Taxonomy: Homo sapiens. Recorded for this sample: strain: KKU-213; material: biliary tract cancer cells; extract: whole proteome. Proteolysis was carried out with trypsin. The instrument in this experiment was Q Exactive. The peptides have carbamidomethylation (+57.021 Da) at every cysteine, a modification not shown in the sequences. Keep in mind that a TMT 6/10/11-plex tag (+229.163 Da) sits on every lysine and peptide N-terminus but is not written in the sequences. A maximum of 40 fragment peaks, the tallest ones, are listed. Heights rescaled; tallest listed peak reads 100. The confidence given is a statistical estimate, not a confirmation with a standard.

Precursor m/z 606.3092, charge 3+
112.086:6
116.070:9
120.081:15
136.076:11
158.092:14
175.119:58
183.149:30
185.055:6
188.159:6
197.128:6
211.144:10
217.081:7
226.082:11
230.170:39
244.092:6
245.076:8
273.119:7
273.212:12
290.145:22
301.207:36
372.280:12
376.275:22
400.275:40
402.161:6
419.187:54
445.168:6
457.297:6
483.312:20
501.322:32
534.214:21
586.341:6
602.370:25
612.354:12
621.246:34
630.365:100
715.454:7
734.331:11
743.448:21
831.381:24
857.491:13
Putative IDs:
1. AVTELNEPLSN(+0.98)EDR (0.99)
Calculated mass: 1815.9053 Da; Precursor mass error: +0.2 ppm; Explained intensity: 88%; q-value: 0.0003; Protein: 14-3-3 protein eta (YWHAH, Q04917); Location: 29-42; Observed mass: 1815.906 Da
Annotated peaks:
ion	m/z
imm. R-NH3	112.09
y1-NH3	158.09
y1	175.12
internal PL-CO	183.15
internal PL	211.14
internal N(+0.98)E-CO	217.08
internal NE-H2O	226.08
cleaved tag	230.17
internal NE	244.09
internal N(+0.98)E	245.08
y2-NH3	273.12
a1	273.21
y2	290.15
b1	301.21
a2	372.28
b2	400.28
y3-NH3	402.16
y3	419.19
b3-H2O	483.31
b3	501.32
y4	534.21
a4	602.37
b4-H2O	612.35
y5	621.25
b4	630.37
a5	715.45
y6	734.33
b5	743.45
y7	831.38
b6	857.49